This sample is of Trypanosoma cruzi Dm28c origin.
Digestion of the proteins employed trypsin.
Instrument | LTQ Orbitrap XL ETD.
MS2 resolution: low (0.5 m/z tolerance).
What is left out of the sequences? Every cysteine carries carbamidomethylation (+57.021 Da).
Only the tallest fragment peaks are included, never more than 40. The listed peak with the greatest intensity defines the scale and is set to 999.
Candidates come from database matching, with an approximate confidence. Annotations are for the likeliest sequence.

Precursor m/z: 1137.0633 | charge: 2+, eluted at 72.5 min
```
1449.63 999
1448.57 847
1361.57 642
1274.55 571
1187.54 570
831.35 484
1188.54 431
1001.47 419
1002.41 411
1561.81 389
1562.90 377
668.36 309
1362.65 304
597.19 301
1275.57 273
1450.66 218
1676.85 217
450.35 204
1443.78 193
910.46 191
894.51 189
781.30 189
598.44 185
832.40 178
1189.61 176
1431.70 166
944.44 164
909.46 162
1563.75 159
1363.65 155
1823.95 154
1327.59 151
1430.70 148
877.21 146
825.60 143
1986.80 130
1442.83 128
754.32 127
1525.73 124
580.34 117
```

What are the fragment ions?
  450.35 y4
  580.34 y5-17
  597.19 y5
  668.36 y6
  781.30 y15(2+)
  825.60 b7
  831.35 y7
  832.40 y7+i
  894.51 b8-18
  944.44 y8
  1001.47 y9
  1187.54 y11
  1188.54 y11+i
  1274.55 y12
  1275.57 y12+i
  1361.57 y13
  1362.65 y13+i
  1430.70 y14-18
  1431.70 y14-17
  1442.83 b14
  1448.57 y14
  1561.81 y15
  1562.90 y15+i
  1676.85 b16
  1823.95 b17

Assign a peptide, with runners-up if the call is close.
IELDQLLSSSGEGLYAFSESK [99%]

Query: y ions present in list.
y4, y5, y6, y7, y8, y9, y11, y12, y13, y14 and y15.